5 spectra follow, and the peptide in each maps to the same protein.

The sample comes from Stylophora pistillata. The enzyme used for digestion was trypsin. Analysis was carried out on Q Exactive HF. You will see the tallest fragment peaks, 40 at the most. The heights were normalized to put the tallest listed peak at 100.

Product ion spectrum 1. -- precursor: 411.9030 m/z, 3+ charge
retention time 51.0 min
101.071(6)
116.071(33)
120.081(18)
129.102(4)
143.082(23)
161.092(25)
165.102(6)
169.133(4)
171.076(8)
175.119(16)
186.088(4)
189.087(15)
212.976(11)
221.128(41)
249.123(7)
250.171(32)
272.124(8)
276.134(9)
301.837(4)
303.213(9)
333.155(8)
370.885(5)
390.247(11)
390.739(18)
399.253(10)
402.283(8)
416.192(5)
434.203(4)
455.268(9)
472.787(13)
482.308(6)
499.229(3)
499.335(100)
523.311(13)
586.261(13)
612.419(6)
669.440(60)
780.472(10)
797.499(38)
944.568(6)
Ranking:
* STTFQGLPVKR	secure, 99%
Assignments: {"101.071": "immonium Q", "120.081": "immonium F", "161.092": "a2", "171.076": "b2-H2O", "175.119": "y1", "186.088": "internal QG", "189.087": "b2", "221.128": "internal TF-CO", "249.123": "internal TF", "250.171": "y4²⁺", "272.124": "b3-H2O", "276.134": "internal FQ", "303.213": "y2", "333.155": "internal FQG", "390.739": "y7-NH3²⁺", "399.253": "y7²⁺", "402.283": "y3", "434.203": "internal TFQG", "472.787": "y8²⁺", "482.308": "y4-NH3", "499.335": "y4", "523.311": "y9²⁺", "612.419": "y5", "669.440": "y6", "780.472": "y7-NH3", "797.499": "y7", "944.568": "y8"}

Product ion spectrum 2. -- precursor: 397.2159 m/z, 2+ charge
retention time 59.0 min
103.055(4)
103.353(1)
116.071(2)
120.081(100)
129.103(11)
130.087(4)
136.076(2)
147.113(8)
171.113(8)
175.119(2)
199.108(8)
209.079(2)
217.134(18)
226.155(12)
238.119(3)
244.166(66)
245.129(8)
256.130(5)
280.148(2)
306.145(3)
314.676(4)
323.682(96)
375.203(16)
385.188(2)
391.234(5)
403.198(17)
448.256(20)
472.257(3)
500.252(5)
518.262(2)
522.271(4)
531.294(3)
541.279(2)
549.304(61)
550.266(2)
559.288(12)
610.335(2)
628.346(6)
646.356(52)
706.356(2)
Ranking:
* FPTGFPK	secure, 99%
Assignments: {"120.081": "immonium F", "129.103": "y1-H2O", "130.087": "y1-NH3", "147.113": "y1", "171.113": "internal PT-CO", "199.108": "internal PT", "217.134": "a2", "226.155": "y2-H2O", "238.119": "internal PTG-H2O", "244.166": "y2", "245.129": "b2", "256.130": "internal PTG", "306.145": "internal TGF", "314.676": "y6-H2O²⁺", "323.682": "y6²⁺", "375.203": "a4", "385.188": "b4-H2O", "391.234": "y3", "403.198": "b4", "448.256": "y4", "500.252": "internal PTGFP", "522.271": "a5", "531.294": "y5-H2O", "549.304": "y5", "550.266": "b5", "628.346": "y6-H2O", "646.356": "y6"}

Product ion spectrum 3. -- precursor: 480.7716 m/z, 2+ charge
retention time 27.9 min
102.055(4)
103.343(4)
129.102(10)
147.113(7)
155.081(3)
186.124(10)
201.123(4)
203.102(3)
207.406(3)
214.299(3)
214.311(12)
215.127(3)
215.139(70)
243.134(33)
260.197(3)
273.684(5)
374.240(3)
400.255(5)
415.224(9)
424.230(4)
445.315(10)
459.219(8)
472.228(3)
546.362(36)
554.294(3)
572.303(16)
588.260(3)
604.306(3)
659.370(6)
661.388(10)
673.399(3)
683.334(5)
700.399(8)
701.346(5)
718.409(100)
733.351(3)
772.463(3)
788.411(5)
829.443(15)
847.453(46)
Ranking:
* IEGN[Deamidated]TGKIK	secure, 99%
Assignments: {"102.055": "immonium E", "129.102": "y1-H2O", "147.113": "y1", "186.124": "internal GK", "215.139": "a2", "243.134": "b2", "260.197": "y2", "273.684": "y5²⁺", "400.255": "internal TGKI", "415.224": "y8-H2O²⁺", "424.230": "y8²⁺", "445.315": "y4", "546.362": "y5", "661.388": "y6", "683.334": "b7-H2O", "700.399": "y7-H2O", "701.346": "b7", "718.409": "y7", "829.443": "y8-H2O", "847.453": "y8"}

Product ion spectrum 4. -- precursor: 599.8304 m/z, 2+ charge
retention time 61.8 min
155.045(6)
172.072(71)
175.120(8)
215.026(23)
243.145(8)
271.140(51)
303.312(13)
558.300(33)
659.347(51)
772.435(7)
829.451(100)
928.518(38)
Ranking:
* GNVVGLTGPTQR	secure, 99%
Assignments: {"155.045": "b2-NH3", "172.072": "b2", "175.120": "y1", "243.145": "a3", "271.140": "b3", "558.300": "y5", "659.347": "y6", "772.435": "y7", "829.451": "y8", "928.518": "y9"}

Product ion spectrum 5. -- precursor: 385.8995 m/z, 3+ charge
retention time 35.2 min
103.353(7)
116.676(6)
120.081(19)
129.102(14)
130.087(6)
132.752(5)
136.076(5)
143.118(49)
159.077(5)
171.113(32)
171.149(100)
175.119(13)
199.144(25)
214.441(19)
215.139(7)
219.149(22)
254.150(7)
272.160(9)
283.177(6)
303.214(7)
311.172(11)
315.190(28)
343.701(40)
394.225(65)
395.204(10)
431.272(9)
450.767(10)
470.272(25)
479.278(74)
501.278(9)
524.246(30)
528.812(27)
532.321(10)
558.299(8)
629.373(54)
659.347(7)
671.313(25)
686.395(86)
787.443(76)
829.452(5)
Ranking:
* VVGLTGPTQRK	secure, 99%
Assignments: {"129.102": "y1-H2O", "130.087": "y1-NH3", "143.118": "internal GL-CO", "159.077": "internal TG", "171.113": "internal GL", "171.149": "a2", "199.144": "b2", "215.139": "internal LT", "254.150": "internal GLT-H2O", "272.160": "internal GLT", "303.214": "y2", "315.190": "y5²⁺", "343.701": "y6²⁺", "394.225": "y7²⁺", "431.272": "y3", "450.767": "y8²⁺", "470.272": "y9-H2O²⁺", "479.278": "y9²⁺", "528.812": "y10²⁺", "532.321": "y4", "629.373": "y5", "686.395": "y6", "787.443": "y7"}

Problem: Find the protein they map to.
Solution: Uncharacterized protein (AWC38_SpisGene4292, A0A2B4SPA7).

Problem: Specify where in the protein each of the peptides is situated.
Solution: IEGNTGKIK (287-295), GNVVGLTGPTQR (334-345), VVGLTGPTQRK (336-346), STTFQGLPVKR (367-377), FPTGFPK (517-523).

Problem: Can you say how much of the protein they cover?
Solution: In residues: 40 of 587, or 7%.